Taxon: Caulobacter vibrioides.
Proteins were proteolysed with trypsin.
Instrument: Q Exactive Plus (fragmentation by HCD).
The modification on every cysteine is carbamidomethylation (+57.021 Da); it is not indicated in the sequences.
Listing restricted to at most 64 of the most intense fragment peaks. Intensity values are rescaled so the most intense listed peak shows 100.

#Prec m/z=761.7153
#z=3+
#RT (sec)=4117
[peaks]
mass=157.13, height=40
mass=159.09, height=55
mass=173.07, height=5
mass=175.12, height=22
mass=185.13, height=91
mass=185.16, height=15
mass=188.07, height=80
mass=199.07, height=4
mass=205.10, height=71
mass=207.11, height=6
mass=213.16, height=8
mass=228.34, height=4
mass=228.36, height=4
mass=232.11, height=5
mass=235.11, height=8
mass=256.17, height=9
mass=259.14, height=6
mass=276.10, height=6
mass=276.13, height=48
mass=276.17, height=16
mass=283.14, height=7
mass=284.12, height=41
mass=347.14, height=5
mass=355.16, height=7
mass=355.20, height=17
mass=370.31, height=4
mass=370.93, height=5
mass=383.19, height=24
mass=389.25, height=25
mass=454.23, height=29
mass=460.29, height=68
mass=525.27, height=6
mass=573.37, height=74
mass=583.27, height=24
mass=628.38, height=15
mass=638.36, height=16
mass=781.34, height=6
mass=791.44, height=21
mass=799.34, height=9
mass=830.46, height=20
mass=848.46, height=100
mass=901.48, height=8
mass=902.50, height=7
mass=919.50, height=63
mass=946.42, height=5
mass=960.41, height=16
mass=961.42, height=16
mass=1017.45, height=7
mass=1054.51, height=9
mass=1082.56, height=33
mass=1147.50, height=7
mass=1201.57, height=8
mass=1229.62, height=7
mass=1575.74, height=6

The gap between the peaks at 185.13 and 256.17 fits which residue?
gap=71.04; residue=alanine (A); residue mass=71.04

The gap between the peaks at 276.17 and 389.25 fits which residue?
The two peaks differ by 113.08; this matches leucine or isoleucine (L/I), residue mass 113.08.

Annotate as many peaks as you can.
y7 848.46; b2 185.13; y5 573.37; y4 460.29; y8 919.50; Imm-W 159.09; int. PAD 284.12; a2 157.13; y9 1082.56; int. PADVA 454.23; y3 389.25; int. PADV 383.19; int. PADVAE 583.27; y1 175.12; y6 791.44; y7-H2O 830.46; b7 638.36; y2 276.17; b3 256.17; b11 1054.51; b12 1201.57; int. YA 235.11; y8-H2O 901.48; int. APAD 355.16; y10 1229.62; y2-NH3 259.14; int. YA-CO 207.11; int. AGW(diox) 347.14

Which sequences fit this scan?
ALAPADVAESEFYAGW(diox)IALTR (prob. 0.90)

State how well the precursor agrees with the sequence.
Using the theoretical m/z of 761.7146, one obtains an error of +0.9 ppm.

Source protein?
Soluble lytic murein transglycosylase SdpA (sdpA, A0A0H3C7P1), residues 332 to 352.

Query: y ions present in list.
y1, y2, y3, y4, y5, y6, y7, y8, y9 and y10.